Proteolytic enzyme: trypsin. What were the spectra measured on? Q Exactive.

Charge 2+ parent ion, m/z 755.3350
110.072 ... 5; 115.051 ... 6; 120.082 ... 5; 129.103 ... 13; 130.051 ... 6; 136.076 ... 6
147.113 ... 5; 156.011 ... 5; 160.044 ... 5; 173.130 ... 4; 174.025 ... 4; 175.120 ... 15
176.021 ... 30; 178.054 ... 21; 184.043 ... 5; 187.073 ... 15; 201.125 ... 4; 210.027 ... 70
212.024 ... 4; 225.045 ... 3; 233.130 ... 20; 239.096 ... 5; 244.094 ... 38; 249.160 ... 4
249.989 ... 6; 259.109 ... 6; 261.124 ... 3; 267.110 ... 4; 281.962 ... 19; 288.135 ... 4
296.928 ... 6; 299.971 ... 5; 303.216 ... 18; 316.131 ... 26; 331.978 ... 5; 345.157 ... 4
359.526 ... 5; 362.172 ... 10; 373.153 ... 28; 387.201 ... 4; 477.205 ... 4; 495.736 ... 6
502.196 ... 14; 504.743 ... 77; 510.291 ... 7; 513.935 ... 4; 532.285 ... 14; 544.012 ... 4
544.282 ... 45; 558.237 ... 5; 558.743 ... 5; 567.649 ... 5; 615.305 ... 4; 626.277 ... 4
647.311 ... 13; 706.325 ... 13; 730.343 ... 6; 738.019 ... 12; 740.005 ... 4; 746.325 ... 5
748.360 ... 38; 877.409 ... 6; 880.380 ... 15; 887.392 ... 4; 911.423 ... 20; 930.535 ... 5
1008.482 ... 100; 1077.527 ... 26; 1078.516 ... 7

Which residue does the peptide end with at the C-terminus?
The residue is lysine (K).

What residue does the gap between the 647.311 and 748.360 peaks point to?
That is a gap of 101.049, so it matches threonine (T) (residue mass 101.048).

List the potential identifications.
(pyro)-QFGGEPYTDNDRK
Confidence in the match: 99%

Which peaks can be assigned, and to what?
1008.482: y8, 504.743: y8^2, 748.360: y6, 244.094: int. GGE, 373.153: b4, 316.131: b3, 233.130: int. PY-28, 911.423: y7, 303.216: y2, 187.073: int. GE, 532.285: y4, 502.196: b5, 129.103: y1-18, 647.311: y5, 362.172: int. PYT, 495.736: y8-18^2, 115.051: int. GG, 730.343: y6-18, 259.109: b2, 136.076: imm. Y, 746.325: p-18^2, 147.113: y1, 120.082: imm. F, 345.157: a4, 288.135: a3, 261.124: int. PY

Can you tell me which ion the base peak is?
The signal at m/z 1008.482 is annotated y8: the last 8 residues (PYTDNDRK), charge 1+.

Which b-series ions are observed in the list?
b2, b3, b4 and b5.

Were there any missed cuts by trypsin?
1 altogether: after R12.

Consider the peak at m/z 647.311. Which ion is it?
The ion at m/z 647.311 is y5, corresponding to the last 5 residues (DNDRK), charge 1+.